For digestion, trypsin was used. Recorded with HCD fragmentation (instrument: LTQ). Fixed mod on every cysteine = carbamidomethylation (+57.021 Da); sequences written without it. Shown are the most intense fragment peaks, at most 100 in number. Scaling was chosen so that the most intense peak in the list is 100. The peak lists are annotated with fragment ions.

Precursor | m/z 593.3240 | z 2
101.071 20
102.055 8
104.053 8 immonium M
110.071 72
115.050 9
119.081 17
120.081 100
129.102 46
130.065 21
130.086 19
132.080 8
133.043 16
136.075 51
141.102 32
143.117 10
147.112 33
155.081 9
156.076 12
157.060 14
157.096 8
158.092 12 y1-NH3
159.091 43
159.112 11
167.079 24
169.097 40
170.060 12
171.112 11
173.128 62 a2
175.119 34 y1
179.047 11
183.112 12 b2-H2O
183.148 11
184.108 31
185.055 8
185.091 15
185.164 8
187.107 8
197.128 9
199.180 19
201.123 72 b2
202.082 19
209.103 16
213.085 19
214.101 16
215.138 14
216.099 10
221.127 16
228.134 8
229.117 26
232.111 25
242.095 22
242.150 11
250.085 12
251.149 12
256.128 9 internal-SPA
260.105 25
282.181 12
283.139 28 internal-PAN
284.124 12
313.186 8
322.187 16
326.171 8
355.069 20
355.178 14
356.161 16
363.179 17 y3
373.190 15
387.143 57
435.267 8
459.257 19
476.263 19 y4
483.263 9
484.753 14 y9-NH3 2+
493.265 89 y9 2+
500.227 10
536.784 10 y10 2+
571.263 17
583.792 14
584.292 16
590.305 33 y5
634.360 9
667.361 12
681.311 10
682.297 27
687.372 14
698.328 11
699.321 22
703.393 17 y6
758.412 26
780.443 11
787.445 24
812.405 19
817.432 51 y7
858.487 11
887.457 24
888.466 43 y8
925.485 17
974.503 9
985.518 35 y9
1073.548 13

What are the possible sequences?
ISPANLNLGMR (secure, 99%)

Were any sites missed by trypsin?
Zero.